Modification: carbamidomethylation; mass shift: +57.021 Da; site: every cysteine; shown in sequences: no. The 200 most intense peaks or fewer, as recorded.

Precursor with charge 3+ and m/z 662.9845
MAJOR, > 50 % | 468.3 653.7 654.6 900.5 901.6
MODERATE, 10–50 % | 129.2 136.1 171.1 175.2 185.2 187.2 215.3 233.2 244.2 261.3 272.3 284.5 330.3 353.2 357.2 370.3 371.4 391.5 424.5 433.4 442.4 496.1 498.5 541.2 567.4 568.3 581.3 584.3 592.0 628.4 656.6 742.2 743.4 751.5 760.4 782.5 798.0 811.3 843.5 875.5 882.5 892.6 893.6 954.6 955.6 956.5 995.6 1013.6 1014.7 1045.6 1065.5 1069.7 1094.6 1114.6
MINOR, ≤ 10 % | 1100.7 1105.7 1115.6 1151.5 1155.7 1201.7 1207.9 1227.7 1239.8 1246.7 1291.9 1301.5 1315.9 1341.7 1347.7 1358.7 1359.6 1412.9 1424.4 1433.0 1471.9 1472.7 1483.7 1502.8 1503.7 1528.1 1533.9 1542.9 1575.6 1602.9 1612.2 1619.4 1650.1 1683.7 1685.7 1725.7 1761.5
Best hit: QLGADVECTLGTNCPPVR, probability 0.99
Modified residues: only the fixed ones; Share of listed intensity explained: 34%; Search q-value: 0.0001; Measured neutral mass: 1985.932 Da
Peak identities:
175.2,y1
353.2,b4-NH3 or y3-H2O
357.2,b7++
370.3,b4
468.3,y4
498.5,y9-H2O++
567.4,b6-NH3
584.3,b6
628.4,y5
751.5,b14-H2O++
760.4,b14++
843.5,y7
882.5,y8-H2O
900.5,y8
901.6,y8 M+1
956.5,b9-H2O
995.6,y9-H2O
1013.6,y9
1014.7,y9 M+1
1114.6,y10
1115.6,y10 M+1
1227.7,b12-H2O
1341.7,b13-H2O
1502.8,y13

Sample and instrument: Sample organism: Arabidopsis thaliana. Experimental condition: material: seedlings; time: 10 days old. Protein digestion was performed with trypsin. Acquisition instrument: Orbitrap Fusion. Fragments were measured at unit resolution, so match them within 0.5 m/z.